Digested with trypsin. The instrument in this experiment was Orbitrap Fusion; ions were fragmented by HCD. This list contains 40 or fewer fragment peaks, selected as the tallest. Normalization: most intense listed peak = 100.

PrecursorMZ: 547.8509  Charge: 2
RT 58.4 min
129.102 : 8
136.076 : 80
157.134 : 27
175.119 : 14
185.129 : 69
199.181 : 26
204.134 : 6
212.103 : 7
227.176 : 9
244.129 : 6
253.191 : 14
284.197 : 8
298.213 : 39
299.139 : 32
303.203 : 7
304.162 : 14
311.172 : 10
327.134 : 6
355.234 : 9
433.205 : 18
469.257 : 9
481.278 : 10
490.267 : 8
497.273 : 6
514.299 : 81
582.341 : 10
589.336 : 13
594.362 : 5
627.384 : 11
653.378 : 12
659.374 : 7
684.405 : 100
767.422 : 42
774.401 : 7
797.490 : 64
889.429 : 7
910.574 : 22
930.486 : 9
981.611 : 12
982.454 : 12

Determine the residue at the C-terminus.
K, that is, lysine.

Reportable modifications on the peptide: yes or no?
No, none to report.

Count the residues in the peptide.
It has 11 residues.

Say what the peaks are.
- y_7, 684.41
- y_5, 514.30
- b_2, 185.13
- y_8, 797.49
- b_3, 298.21
- a_2, 157.13
- int(II-CO), 199.18
- y_9, 910.57
- y_10, 981.61
- y_6, 627.38
- int(PNV), 311.17
- int(II), 227.18
- int(AIIG), 355.23
- y_1-H2O, 129.10
- int(IIG), 284.20
- int(PN), 212.10
- y_3, 303.20
- y_2, 204.13
- y_5-NH3, 497.27

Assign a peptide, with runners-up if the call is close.
IAIIGLPNVGK
How sure: 0.99
Next best: n/a
Probable second peptide in the scan: YYNALFFR/2 at m/z 547.28, with y_1 175.12, b_2 327.13, y_3 469.26, y_4 582.34, y_5 653.38, y_6 767.42, y_7 930.49